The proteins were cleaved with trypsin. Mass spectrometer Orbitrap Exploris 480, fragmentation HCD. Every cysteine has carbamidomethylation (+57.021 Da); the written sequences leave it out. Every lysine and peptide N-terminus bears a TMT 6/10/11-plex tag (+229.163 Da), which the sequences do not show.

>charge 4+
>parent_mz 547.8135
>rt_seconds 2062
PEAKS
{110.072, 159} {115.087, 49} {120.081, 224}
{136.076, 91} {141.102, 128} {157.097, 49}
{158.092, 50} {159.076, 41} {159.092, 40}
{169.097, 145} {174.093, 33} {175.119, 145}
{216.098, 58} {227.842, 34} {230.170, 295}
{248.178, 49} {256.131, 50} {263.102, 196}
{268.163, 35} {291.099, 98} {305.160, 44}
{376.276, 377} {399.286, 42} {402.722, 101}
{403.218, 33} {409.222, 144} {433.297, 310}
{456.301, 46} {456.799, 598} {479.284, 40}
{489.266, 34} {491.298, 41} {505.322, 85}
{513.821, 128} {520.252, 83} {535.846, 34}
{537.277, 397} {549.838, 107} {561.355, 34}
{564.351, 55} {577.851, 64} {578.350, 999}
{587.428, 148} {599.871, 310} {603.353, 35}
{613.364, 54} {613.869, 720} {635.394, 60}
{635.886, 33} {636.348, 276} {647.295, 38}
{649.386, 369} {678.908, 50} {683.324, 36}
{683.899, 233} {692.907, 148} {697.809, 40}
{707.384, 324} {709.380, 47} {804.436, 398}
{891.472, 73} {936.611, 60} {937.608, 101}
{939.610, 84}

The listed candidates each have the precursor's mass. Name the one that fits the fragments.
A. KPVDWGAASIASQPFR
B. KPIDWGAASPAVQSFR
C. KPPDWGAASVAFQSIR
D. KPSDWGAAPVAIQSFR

The answer is B.

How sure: secure
Fragment assignments:
578.350	b6++
613.869	b7++
456.799	b4++
804.436	y7
537.277	y4
649.386	b8++
707.384	y6
230.170	whole tag
636.348	y5
683.899	b9-H2O++
120.081	immonium F
587.428	b1
692.907	b9++
175.119	y1
169.097	internal-PA
409.222	y3
141.102	internal-PA-CO
549.838	b5++
402.722	y7++
520.252	y4-NH3
891.472	y8
216.098	internal-QS
158.092	y1-NH3
256.131	internal-ASP
305.160	y2-NH3
399.286	b3++
159.076	internal-AS
159.092	immonium W